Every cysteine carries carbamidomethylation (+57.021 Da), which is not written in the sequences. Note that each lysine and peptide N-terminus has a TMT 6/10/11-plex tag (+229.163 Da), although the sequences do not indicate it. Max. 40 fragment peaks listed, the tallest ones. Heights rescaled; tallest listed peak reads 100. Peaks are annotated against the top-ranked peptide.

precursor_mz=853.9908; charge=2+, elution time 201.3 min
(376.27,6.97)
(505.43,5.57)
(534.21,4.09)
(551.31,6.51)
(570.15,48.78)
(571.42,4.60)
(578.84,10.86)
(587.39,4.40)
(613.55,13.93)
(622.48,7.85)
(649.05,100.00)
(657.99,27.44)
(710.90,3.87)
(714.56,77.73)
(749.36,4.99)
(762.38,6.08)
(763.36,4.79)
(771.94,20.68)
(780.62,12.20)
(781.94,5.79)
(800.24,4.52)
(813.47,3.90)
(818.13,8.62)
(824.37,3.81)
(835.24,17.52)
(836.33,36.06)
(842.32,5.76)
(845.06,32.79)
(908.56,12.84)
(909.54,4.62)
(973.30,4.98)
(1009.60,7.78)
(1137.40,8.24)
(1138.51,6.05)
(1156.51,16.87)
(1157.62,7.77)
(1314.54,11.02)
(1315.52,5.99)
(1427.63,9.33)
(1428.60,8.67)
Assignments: b4-H2O (649.05) | b3 (570.15) | p-H2O++ (845.06) | b8 (1156.51) | b6 (908.56) | b5 (780.62) | b10 (1314.54) | b11 (1427.63) | b11 isotope (1428.60) | y10 (1137.40) | b7 (1009.60) | b8 isotope (1157.62) | y5 (551.31) | b5-H2O (762.38) | b10 isotope (1315.52) | b6 isotope (909.54) | y5-NH3 (534.21)
Leading candidate: INLPIQTFSALNF 0.99
Modified residues: only the fixed ones; Molecular formula: C78[13C]4H128N17[15N]O21; Monoisotopic mass: 1705.9606 Da; Protein match: Desmin (Des, P31001); Species: Mus musculus; Specificity: one end was not made by the enzyme; Order not shown by the fragments: I1-L3, P4-I5, S9-A10, N12-F13

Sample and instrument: Material from Mus musculus was analysed. The sample: strain: C2C12; material: myoblast cells; treatment: APEX-galectin-1 proximity labeling; extract: streptavidin enrichment of biotinylated proteins. Protein digestion was performed with trypsin. Mass spectrometer Orbitrap Fusion, fragmentation CID. Fragment m/z values are accurate only to about 0.5.